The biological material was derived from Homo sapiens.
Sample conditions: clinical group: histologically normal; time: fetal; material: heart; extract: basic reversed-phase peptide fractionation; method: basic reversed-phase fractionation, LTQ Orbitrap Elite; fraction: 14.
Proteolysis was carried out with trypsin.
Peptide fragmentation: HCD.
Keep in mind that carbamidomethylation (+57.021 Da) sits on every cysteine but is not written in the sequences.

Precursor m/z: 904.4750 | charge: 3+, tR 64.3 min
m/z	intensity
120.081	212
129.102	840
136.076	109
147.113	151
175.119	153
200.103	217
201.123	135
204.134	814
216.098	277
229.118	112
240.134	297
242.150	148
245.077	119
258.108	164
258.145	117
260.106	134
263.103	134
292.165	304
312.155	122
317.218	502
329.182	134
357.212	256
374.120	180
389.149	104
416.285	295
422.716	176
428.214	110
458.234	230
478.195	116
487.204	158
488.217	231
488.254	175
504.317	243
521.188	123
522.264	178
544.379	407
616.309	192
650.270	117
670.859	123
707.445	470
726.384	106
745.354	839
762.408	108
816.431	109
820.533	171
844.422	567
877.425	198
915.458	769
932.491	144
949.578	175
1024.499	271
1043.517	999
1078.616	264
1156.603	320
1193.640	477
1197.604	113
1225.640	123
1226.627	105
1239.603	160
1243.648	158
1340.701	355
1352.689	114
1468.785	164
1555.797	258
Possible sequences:
#1 KEVMQEVAQLSQFDEELYKVIGK | 0.99
Chemical formula: C121H195N29O39S | Calculated monoisotopic mass: 2710.3888 Da | Intensity explained: 87% | Backbone bonds with an ion: 20 of 22 | Source protein: Serine--tRNA ligase, cytoplasmic (SARS1, P49591) | Location: 231-253 | Taxon: Homo sapiens | Observed mass: 2710.403 Da
Identified fragments: 147.113: y1, 204.134: y2, 317.218: y3, 416.285: y4, 544.379: y5, 707.445: y6, 820.533: y7, 949.578: y8, 1078.616: y9, 1193.640: y10, 1340.701: y11, 670.859: y11++, 1555.797: y13, 258.145: b2, 357.212: b3, 488.254: b4, 616.309: b5, 745.354: b6, 844.422: b7, 422.716: b7++, 915.458: b8, 458.234: b8++, 1043.517: b9, 522.264: b9++, 1156.603: b10, 129.102: y1-H2O, 240.134: b2-H2O, 816.431: a7, 200.103: internal AQ, 201.123: internal LS, 216.098: internal SQ, 229.118: internal EV, 242.150: internal QL, 245.077: internal DE, 258.108: internal QE, 260.106: internal MQ, 263.103: internal FD, 292.165: internal YK, 329.182: internal QLS, 374.120: internal DEE, 389.149: internal MQE, 428.214: internal QEVA, 478.195: internal SQFD, 487.204: internal DEEL, 488.217: internal EVMQ, 504.317: internal LYKV, 521.188: internal FDEE, 120.081: immonium F, 136.076: immonium Y